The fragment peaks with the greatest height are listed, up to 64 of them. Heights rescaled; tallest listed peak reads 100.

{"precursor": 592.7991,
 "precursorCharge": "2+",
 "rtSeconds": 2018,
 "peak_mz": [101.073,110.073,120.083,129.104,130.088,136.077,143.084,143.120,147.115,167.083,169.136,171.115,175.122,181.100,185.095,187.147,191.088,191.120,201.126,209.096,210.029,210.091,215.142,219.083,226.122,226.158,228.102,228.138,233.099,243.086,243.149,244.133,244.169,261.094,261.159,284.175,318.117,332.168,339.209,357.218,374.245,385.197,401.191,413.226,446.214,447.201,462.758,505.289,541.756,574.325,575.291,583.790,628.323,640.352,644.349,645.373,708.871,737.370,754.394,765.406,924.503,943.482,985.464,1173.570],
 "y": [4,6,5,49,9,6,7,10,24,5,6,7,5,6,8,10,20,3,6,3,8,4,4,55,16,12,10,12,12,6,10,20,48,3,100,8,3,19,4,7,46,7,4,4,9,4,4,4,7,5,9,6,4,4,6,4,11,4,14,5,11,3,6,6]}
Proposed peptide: EMGINNIEHK
P(correct): 90%
Modifications: none | Molecular formula: C49H81N15O17S | Calculated mass: 1183.5656 Da | Mass error: +15.3 ppm | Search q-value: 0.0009 | Protein match: DNA phosphorothioation-dependent restriction protein DptF (dptF, A0A1D2LKS2) | Measured neutral mass: 1183.584 Da | Residues whose order the peaks leave open: E1-M2, N6-E8
Ion assignments: 147.115 (y1+), 284.175 (y2+), 640.352 (y5+), 754.394 (y6+), 924.503 (y8+), 462.758 (y8++), 261.094 (b2+), 318.117 (b3+), 129.104 (y1-H2O+), 130.088 (y1-NH3+), 737.370 (y6-NH3+), 243.086 (b2-H2O+), 233.099 (a2+), 583.790 (parent-H2O++), 110.073 (imm. H)

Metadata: Sample details: material: bacterial cells; medium: meat simulation medium; time: exponential growth phase. The protease here was trypsin. Fragment spectra were generated by HCD and measured on Q Exactive HF-X.